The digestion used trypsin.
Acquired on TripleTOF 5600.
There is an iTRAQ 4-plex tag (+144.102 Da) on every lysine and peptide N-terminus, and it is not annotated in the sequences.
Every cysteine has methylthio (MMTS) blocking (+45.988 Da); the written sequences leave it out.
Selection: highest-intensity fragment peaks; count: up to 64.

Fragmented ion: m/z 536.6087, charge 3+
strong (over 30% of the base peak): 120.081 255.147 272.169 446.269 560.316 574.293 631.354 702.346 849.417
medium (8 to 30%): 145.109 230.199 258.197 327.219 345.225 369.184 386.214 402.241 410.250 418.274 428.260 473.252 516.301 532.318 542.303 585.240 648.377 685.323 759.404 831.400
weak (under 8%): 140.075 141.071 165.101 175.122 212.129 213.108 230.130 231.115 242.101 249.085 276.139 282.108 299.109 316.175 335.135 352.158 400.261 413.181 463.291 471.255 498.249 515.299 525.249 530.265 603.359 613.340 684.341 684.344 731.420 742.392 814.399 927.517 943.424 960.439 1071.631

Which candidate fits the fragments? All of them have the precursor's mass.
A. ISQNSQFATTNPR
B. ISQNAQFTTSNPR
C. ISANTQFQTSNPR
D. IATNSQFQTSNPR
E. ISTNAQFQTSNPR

(E)
Matched b and y fragment ions: 5 for A, 7 for B, 11 for C, 10 for D and 13 for E.

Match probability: 99%
Identified fragments: b4 at 560.316, y5 at 574.293, b5 at 631.354, y7 at 849.417, y6 at 702.346, imm F at 120.081, y2-NH3 at 255.147, y2 at 272.169, b3 at 446.269, y4 at 473.252, b3-H2O at 428.260, y6-NH3 at 685.323, b6 at 759.404, b4-H2O at 542.303, cleaved tag at 145.109, b1 at 258.197, a4 at 532.318, b2 at 345.225, y3-NH3 at 369.184, y7-H2O at 831.400, y3 at 386.214, b2-H2O at 327.219, a3 at 418.274, a1 at 230.199, y1 at 175.122, y6-H2O at 684.341, a6 at 731.420, a5 at 603.359, b6-NH3 at 742.392, b5-H2O at 613.340, y8-NH3 at 960.439